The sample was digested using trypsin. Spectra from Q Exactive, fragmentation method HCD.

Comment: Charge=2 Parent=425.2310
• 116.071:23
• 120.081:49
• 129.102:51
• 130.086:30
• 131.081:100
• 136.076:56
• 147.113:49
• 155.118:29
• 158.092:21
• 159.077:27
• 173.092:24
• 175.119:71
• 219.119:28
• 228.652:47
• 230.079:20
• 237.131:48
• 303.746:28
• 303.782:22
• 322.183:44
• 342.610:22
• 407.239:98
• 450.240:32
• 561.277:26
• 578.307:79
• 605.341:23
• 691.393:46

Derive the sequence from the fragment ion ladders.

The precursor at m/z 425.2310 with charge 2+ has a neutral mass of 848.447 Da.

Here is the y series, read from the C-terminus and starting from water plus a proton (19.018):
y1 175.119: +156.101 = R
y2 322.183: +147.064 = F
y3 450.240: +128.057 = Q
y4 578.307: +128.067 = Q
y5 691.393: +113.086 = L/I
Step from the final y ion to the whole peptide (MH+): 158.06 = possibly A + S, or G + T (order not shown)

Partial sequence: [gap 158.06]LQQFR. L is written for L/I.

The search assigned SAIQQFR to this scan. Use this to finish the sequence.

SA accounts for the 158.06 gap (calc. 158.069).
Its calculated mass is 848.450 Da, and the precursor gives 848.447.

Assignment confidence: 0.99
Assigned peaks:
ion	m/z
imm F	120.08
a2	131.08
y1-NH3	158.09
b2	159.08
y1	175.12
y2	322.18
y3	450.24
y4-NH3	561.28
y4	578.31
y5	691.39